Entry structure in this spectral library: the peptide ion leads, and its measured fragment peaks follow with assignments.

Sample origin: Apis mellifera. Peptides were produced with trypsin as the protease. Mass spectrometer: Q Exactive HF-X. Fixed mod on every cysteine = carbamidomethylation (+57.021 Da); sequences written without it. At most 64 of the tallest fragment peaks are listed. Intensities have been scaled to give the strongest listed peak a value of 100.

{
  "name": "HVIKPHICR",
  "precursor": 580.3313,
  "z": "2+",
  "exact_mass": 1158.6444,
  "x": [110.072, 129.103, 130.087, 138.067, 147.113, 164.119, 166.062, 175.120, 192.114, 195.088, 209.141, 213.088, 216.135, 222.089, 234.146, 235.120, 237.135, 239.115, 242.187, 280.638, 285.111, 332.209, 335.151, 341.678, 345.177, 350.219, 354.141, 405.725, 420.210, 448.237, 454.208, 454.685, 478.315, 491.246, 560.269, 569.214, 571.825, 575.260, 578.279, 585.295, 597.211, 661.211, 661.318, 665.322, 666.267, 682.348, 709.324, 725.315, 760.387, 792.432, 793.418, 809.289, 810.443, 832.515, 862.354, 873.295, 875.414, 880.363, 906.497, 908.359, 923.527, 972.470, 1022.596, 1159.653],
  "int": [21, 10, 1, 3, 1, 3, 1, 3, 1, 2, 50, 3, 1, 1, 8, 1, 44, 5, 2, 1, 2, 15, 2, 1, 1, 10, 2, 2, 5, 1, 3, 1, 1, 4, 2, 2, 1, 2, 10, 1, 3, 2, 5, 4, 5, 54, 2, 5, 4, 1, 2, 21, 27, 1, 2, 1, 2, 2, 3, 2, 100, 2, 25, 68],
  "label": ["Imm-H", "", "", "", "", "", "", "y1", "", "", "a2", "", "", "", "", "internal PH", "b2", "", "internal IK", "", "", "b3-H2O", "y2", "y5 2+", "", "b3", "", "y6 2+", "", "y3", "", "", "b4", "", "", "", "", "", "", "y4", "", "", "", "y5-NH3", "", "y5", "", "", "", "", "y6-NH3", "", "y6", "", "", "", "", "", "y7-NH3", "", "y7", "", "y8", "parent"]
}
Estimated confidence: 0.99

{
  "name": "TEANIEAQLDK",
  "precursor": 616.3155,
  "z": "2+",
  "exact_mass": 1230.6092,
  "x": [110.071, 116.143, 119.081, 120.185, 129.102, 136.076, 140.071, 141.102, 143.118, 147.113, 168.066, 184.011, 185.092, 200.139, 203.103, 204.135, 209.092, 226.119, 226.155, 231.098, 243.146, 244.166, 262.138, 301.128, 307.176, 317.220, 337.758, 428.215, 489.384, 492.185, 546.777, 556.799, 571.343, 574.319, 603.261, 610.787, 703.363, 751.439, 816.450, 930.487, 1001.520],
  "int": [65, 9, 11, 9, 89, 58, 12, 13, 10, 22, 10, 10, 18, 21, 98, 20, 11, 25, 22, 87, 24, 93, 25, 13, 12, 41, 12, 23, 14, 15, 22, 15, 17, 36, 19, 17, 82, 18, 20, 40, 100],
  "label": ["", "", "", "", "y1-H2O", "", "", "", "", "y1", "", "", "", "", "a2", "", "", "", "", "b2", "", "", "y2", "", "", "", "", "internal EANI", "", "", "", "", "", "y5", "", "", "y6", "", "y7", "y8", "y9"]
}
Estimated confidence: 0.99

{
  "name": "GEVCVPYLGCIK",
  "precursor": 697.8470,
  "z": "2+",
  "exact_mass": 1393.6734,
  "x": [104.050, 110.072, 120.081, 129.102, 131.892, 133.043, 133.076, 136.076, 147.112, 149.433, 159.076, 159.092, 160.794, 169.097, 169.124, 175.086, 176.045, 176.055, 182.129, 187.071, 199.180, 209.092, 210.300, 232.112, 239.095, 260.106, 265.922, 268.165, 279.134, 286.140, 347.102, 355.160, 446.171, 477.249, 590.333, 591.260, 618.337, 753.395, 775.373, 850.449, 949.521, 1109.551],
  "int": [3, 6, 5, 4, 3, 5, 5, 2, 5, 2, 4, 5, 2, 4, 3, 2, 2, 2, 2, 13, 3, 2, 3, 9, 3, 11, 3, 3, 40, 8, 3, 7, 7, 5, 6, 7, 3, 5, 4, 100, 19, 6],
  "label": ["", "", "", "y1-H2O", "", "Imm-C(cam)", "", "Imm-Y", "y1", "", "a2", "", "", "", "", "", "", "", "", "b2", "", "", "", "internal VC-CO", "", "internal VC", "", "", "", "b3", "", "", "b4", "y4", "y5", "internal PYLGC", "", "y6", "", "y7", "y8", "y9"]
}
Estimated confidence: 0.99

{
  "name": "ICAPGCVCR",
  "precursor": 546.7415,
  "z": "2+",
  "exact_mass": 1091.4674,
  "x": [131.118, 133.043, 141.065, 157.133, 175.119, 183.113, 204.080, 232.075, 246.127, 254.150, 257.095, 274.121, 315.112, 335.148, 345.159, 414.180, 434.218, 594.246, 651.269, 657.313, 731.294, 748.321, 801.345, 802.334, 819.358, 979.389],
  "int": [9, 1, 1, 2, 2, 10, 5, 4, 5, 11, 4, 16, 1, 1, 3, 1, 1, 2, 10, 2, 4, 100, 1, 2, 49, 13],
  "label": ["", "Imm-C(cam)", "", "", "y1", "", "internal CA-CO", "internal CA", "a2", "", "", "b2", "internal PGC", "y2", "b3", "internal PGCV", "y3", "y4", "y5", "", "y6-NH3", "y6", "", "y7-NH3", "y7", "y8"]
}
Estimated confidence: 0.99